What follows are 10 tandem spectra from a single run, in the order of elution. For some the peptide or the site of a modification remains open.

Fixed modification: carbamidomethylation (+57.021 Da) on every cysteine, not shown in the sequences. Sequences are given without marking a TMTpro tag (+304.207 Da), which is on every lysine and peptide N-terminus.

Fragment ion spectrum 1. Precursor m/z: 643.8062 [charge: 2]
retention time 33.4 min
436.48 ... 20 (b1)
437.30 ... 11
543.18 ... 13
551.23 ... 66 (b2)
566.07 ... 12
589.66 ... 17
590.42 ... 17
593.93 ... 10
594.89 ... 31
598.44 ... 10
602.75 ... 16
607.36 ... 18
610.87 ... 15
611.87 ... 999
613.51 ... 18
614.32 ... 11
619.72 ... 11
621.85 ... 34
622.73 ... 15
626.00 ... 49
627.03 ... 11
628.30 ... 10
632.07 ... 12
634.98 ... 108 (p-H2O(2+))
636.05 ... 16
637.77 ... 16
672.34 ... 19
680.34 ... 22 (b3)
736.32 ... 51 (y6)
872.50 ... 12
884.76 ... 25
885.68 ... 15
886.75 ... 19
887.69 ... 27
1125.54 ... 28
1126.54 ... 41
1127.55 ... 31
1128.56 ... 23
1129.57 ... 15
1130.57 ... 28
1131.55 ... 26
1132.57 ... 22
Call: MDEM[Oxidation]STPR
Match confidence: doubtful
Measured neutral mass: 1285.598 Da

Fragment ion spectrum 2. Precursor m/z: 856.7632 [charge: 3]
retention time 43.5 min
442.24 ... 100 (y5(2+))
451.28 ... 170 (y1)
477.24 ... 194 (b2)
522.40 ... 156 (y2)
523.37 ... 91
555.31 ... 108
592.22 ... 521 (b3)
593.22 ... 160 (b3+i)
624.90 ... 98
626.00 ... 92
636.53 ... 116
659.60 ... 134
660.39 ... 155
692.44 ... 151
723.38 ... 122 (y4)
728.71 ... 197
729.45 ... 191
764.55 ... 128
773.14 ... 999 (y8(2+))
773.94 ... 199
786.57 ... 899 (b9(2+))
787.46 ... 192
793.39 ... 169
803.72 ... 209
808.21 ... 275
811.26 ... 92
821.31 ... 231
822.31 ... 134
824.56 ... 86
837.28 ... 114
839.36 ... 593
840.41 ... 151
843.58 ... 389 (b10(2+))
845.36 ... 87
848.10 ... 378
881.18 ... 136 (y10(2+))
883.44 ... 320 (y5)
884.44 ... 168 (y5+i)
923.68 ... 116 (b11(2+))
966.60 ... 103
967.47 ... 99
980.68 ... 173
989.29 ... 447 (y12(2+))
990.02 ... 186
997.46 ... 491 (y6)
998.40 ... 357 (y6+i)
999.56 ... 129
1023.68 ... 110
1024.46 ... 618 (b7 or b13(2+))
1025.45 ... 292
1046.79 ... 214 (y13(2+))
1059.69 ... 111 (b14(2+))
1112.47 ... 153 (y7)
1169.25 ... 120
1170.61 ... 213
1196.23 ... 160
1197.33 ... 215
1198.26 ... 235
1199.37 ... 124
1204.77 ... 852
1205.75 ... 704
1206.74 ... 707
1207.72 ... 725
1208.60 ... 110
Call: GDDSETDKN[Deamidated]NCSNAK
Match confidence: fairly confident
Other candidates: GDDSETDKNN[Deamidated]CSNAK (doubtful)
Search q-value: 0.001
Measured neutral mass: 2567.268 Da

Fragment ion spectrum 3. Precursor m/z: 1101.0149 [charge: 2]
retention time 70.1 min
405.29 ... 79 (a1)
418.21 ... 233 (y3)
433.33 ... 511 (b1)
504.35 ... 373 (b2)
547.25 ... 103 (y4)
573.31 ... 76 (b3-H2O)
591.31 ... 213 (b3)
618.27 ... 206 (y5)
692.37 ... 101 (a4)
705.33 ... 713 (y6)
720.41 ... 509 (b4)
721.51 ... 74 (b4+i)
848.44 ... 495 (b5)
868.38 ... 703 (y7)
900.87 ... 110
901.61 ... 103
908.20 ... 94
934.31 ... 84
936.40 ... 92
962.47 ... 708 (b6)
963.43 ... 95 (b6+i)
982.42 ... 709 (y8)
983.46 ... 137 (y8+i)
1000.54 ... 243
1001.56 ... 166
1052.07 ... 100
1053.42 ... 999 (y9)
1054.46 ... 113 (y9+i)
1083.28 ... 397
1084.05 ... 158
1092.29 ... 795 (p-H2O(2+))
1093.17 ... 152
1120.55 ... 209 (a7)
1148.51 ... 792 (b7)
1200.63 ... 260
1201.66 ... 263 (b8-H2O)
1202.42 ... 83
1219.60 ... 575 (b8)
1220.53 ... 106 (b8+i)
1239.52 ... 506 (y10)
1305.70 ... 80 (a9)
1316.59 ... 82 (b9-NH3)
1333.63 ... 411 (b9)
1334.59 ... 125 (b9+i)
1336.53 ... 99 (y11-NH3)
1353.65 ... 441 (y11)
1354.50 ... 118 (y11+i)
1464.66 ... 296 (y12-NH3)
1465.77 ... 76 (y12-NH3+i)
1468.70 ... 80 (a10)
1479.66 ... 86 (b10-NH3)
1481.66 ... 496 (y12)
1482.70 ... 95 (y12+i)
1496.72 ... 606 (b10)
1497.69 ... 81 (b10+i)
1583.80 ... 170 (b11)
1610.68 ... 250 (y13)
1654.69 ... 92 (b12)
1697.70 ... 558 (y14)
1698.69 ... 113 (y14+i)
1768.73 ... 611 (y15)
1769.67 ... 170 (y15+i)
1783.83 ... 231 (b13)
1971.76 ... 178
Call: QASEQNWANYSAEQN[Deamidated]R
Match confidence: leaning
Other candidates: QASEQNWANYSAEQ[Deamidated]NR (doubtful)
Measured neutral mass: 2200.015 Da

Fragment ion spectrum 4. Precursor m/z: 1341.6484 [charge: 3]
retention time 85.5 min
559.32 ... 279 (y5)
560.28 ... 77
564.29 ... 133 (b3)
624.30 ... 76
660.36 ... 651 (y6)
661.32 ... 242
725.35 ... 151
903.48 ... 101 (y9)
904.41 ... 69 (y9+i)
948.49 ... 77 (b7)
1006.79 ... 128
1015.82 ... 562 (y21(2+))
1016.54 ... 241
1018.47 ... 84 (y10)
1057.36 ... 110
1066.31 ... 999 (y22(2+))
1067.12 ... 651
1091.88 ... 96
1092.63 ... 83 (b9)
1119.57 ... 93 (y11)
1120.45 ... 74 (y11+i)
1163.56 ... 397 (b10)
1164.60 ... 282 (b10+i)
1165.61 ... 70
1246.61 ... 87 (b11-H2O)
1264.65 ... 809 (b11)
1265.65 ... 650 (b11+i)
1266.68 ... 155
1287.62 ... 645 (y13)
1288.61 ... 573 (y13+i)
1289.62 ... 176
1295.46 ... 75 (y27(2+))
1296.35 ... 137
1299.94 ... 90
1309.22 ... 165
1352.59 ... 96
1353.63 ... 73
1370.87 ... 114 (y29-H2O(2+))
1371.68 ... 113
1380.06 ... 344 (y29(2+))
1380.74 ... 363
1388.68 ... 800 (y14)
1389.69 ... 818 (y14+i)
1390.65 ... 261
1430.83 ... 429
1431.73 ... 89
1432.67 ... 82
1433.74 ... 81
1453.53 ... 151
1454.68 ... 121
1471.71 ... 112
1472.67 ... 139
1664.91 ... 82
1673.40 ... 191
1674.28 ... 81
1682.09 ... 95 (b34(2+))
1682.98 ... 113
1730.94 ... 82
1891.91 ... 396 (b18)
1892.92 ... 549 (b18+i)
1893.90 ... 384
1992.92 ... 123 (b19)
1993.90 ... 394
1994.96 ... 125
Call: SATPATDGSATPATDGSVTPATDGSITPATDGSVTPATDR isolated at M+1
Match confidence: tentative
Measured neutral mass: 4021.923 Da (M+1 peak)

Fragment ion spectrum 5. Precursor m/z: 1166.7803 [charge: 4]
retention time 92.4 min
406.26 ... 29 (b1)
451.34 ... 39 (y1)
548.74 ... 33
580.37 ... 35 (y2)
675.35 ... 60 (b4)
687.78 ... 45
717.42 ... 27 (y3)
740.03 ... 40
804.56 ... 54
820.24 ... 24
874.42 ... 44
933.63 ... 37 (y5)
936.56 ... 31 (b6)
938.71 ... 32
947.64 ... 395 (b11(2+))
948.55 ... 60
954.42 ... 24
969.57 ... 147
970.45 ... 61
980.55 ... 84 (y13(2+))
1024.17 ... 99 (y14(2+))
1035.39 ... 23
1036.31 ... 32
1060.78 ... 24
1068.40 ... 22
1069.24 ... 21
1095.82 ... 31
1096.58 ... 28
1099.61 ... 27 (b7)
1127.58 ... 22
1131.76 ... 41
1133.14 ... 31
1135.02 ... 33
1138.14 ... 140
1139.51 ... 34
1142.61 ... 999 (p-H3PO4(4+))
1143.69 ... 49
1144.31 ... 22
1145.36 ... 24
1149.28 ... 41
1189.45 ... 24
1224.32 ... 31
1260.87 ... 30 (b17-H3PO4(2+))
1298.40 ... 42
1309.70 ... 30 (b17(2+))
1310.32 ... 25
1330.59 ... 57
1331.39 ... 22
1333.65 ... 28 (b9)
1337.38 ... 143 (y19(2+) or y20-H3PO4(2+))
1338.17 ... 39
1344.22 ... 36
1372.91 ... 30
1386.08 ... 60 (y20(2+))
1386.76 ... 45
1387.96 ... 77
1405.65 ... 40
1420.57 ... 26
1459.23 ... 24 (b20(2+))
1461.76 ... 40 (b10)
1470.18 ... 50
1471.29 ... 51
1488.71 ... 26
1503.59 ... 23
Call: TPGDFNYAYQKPES[Phospho]TTESPDEEDYDYESHEK
Match confidence: leaning
Other candidates: TPGDFNYAYQKPESTTES[Phospho]PDEEDYDYESHEK (doubtful); TPGDFNYAYQKPEST[Phospho]TESPDEEDYDYESHEK (doubtful); TPGDFNYAYQKPESTT[Phospho]ESPDEEDYDYESHEK (doubtful)
Measured neutral mass: 4663.092 Da

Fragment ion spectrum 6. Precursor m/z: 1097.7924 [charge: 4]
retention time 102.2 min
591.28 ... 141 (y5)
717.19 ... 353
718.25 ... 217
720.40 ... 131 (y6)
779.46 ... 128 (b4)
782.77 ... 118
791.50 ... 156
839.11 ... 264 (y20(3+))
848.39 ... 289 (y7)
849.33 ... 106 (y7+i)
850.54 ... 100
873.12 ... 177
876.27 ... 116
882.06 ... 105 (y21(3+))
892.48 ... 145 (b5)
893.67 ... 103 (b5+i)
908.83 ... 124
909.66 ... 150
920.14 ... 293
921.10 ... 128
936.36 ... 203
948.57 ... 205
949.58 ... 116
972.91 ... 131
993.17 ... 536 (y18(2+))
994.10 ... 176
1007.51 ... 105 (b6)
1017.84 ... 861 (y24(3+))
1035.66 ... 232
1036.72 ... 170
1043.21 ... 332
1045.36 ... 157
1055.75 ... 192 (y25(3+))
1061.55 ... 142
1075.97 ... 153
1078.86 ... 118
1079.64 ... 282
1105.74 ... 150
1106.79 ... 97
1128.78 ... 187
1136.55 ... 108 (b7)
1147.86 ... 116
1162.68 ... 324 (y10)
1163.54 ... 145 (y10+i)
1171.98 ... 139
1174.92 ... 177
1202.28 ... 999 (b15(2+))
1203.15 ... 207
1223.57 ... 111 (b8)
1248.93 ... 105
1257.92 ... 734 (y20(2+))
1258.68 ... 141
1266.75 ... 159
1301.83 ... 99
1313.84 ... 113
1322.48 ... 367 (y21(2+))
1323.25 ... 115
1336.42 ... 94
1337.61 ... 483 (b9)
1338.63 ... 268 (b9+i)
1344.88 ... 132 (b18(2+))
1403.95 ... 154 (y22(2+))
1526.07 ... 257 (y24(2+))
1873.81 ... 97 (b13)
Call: SEEELDESNPFYEPKPTSPNNLVNTVQEGETER isolated at M+1
Match confidence: confident
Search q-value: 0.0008
Measured neutral mass: 4387.140 Da (M+1 peak)

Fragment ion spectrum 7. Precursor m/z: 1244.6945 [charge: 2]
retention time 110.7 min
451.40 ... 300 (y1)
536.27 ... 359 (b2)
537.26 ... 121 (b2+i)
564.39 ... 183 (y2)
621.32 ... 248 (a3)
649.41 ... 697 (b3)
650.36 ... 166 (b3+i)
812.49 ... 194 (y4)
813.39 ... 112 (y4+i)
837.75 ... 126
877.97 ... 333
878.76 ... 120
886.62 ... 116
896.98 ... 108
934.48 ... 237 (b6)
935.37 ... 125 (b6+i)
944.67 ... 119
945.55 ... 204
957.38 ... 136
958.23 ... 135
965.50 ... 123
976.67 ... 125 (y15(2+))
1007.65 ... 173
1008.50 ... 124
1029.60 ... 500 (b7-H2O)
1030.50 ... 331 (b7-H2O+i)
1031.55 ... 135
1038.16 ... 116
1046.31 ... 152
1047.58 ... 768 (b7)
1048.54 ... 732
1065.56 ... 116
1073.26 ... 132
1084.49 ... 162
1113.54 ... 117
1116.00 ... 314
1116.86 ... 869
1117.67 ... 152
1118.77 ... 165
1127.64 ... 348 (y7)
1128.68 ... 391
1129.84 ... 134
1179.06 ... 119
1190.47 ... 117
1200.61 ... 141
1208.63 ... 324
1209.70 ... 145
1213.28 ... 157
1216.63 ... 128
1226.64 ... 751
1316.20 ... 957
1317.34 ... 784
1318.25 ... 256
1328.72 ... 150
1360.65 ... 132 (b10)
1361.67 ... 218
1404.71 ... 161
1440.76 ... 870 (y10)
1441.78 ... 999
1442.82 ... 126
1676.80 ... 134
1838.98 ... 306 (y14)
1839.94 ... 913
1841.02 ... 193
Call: ACIPSTIPTDSEVTFLK isolated at M+1
Match confidence: confident
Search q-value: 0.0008
Measured neutral mass: 2487.374 Da (M+1 peak)

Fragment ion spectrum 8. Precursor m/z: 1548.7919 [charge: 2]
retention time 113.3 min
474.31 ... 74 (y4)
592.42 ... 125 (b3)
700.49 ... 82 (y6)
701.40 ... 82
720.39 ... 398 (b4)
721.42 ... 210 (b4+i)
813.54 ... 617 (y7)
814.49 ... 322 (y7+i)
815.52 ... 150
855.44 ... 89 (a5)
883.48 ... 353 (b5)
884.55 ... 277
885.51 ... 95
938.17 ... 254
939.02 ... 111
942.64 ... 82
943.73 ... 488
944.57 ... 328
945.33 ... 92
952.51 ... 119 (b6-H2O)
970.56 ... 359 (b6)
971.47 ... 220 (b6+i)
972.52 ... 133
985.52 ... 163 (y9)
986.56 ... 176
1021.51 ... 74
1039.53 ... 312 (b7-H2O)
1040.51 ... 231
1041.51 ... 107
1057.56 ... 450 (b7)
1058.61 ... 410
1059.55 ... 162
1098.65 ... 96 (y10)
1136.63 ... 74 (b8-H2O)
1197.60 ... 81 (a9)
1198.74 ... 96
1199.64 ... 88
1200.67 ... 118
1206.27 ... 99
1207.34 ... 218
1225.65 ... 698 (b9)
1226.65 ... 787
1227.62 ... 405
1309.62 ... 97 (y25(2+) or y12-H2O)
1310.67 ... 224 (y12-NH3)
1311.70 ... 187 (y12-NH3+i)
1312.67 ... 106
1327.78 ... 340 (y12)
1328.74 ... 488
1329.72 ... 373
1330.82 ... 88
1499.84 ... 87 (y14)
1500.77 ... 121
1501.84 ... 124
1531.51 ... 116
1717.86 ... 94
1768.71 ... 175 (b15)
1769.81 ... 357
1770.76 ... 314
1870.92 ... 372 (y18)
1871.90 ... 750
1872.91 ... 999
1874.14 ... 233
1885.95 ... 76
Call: SSLQYSSPAPGGCGDQTLGDLLLTPTR isolated at M+1
Match confidence: confident
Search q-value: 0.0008
Measured neutral mass: 3095.569 Da (M+1 peak)

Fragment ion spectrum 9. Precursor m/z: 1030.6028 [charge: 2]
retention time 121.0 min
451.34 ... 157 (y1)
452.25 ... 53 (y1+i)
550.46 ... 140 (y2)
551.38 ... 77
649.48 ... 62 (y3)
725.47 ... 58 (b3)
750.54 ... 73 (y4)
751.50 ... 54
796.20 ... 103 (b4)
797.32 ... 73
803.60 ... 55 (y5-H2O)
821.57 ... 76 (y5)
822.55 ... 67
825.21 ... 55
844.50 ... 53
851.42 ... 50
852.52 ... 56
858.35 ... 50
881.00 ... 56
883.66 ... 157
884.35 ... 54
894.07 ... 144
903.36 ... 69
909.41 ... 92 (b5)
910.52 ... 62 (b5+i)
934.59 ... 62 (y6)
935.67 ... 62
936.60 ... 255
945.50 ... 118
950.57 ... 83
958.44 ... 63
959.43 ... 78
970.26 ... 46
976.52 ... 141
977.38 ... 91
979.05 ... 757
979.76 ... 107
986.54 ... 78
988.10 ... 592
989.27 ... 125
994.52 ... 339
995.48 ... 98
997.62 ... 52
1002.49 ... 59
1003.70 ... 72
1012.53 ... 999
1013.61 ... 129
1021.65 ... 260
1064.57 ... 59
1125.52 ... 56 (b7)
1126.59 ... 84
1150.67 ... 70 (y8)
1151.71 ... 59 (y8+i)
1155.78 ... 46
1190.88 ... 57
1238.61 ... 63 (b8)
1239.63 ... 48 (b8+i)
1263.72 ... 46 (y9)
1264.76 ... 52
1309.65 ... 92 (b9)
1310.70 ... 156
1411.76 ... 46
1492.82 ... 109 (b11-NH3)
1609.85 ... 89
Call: YQEALSELATVVK isolated at M+1
Match confidence: fairly confident
Other candidates: YQ[Deamidated]EALSELATVVK (doubtful)
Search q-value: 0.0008
Measured neutral mass: 2059.191 Da (M+1 peak)

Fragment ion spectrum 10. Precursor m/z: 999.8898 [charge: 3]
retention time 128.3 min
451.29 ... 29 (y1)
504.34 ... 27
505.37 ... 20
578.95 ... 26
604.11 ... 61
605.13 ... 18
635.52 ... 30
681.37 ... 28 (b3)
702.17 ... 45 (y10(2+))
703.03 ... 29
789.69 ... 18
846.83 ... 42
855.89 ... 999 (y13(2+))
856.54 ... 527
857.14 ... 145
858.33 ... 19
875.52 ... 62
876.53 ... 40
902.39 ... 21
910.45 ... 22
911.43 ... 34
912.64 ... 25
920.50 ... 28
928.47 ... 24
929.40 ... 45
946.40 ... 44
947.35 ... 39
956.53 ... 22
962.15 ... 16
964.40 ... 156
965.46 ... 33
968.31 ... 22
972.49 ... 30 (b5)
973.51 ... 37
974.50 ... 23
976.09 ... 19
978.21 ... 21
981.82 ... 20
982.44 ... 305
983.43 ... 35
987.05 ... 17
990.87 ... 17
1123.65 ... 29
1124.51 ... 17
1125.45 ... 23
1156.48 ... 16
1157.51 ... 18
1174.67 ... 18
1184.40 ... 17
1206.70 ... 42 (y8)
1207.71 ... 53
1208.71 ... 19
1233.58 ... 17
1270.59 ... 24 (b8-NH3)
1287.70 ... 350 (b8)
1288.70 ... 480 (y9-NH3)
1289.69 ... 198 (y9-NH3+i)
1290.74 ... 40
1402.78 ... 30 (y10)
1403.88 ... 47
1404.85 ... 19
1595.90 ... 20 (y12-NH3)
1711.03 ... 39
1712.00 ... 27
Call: TFQYQDSLPPLPVPSLEESLK isolated at M+1
Match confidence: fairly confident
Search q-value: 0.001
Measured neutral mass: 2996.648 Da (M+1 peak)

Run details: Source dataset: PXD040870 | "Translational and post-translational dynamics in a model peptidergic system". In terms of species, the sample is from Rattus norvegicus. Proteome and phosphoproteome of rat supraoptic nucleus (neuronal cell bodies) and neurointermediate lobe (axonal terminals) were compared between control rats and rats water-deprived for 48 hours. Samples were TMTpro 16-plex labelled, pooled and fractionated by high pH reversed-phase chromatography before LC-MS/MS. Conditions of this sample: strain: Sprague Dawley; material: supraoptic nucleus (neuronal cell bodies); group: treatments mixed within TMT plex: control and 48 h water deprivation; fraction: 12. The protease used was trypsin. The instrument was Orbitrap Fusion Lumos, and the fragmentation method was CID. Expect fragment mass errors of up to 0.5 m/z.